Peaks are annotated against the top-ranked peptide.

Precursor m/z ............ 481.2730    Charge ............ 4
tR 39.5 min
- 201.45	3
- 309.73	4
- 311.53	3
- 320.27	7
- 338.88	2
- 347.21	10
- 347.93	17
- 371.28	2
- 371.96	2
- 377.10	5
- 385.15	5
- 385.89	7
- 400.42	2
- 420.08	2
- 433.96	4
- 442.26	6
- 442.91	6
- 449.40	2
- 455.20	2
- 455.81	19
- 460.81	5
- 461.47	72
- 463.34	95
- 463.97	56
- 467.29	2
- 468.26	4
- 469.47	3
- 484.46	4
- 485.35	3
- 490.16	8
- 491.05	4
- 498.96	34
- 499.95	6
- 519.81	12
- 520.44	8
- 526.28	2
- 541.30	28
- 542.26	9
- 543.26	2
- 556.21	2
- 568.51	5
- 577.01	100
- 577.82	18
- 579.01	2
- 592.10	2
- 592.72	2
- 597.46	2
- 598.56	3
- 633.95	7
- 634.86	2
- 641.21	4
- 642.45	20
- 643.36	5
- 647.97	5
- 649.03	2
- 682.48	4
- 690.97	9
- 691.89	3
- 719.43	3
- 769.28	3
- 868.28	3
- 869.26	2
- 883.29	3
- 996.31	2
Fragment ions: 463.34 y8^2+, 519.81 y9^2+ +I, 347.21 y9^3+, 577.01 y11^2+ +GG, 442.91 b9^2+, 498.96 b10^2+ +I, 633.95 b12^2+ +RL, 682.48 b13^2+ +P, 371.28 y3-NH3, 541.30 y5-H2O, 542.26 y5-H2O M+1
Best candidate: VQDLQGEGGIRLPNGKLK
Conf.: 0.65
Precursor neutral mass: 1921.063 Da

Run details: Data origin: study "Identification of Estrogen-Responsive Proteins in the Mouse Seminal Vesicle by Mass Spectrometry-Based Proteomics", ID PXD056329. Source organism: Mus musculus. The study seeks protein biomarkers of estrogenicity in male mice by comparing seminal vesicles of orchidectomized mice treated with 17β-estradiol versus corn oil vehicle for five days. Individual seminal vesicles were analysed by label-free shotgun proteomics with two technical repeats per sample. Cleavage enzyme: trypsin. Instrument for these spectra: LTQ Orbitrap Velos. Fragment m/z values are accurate only to about 0.5.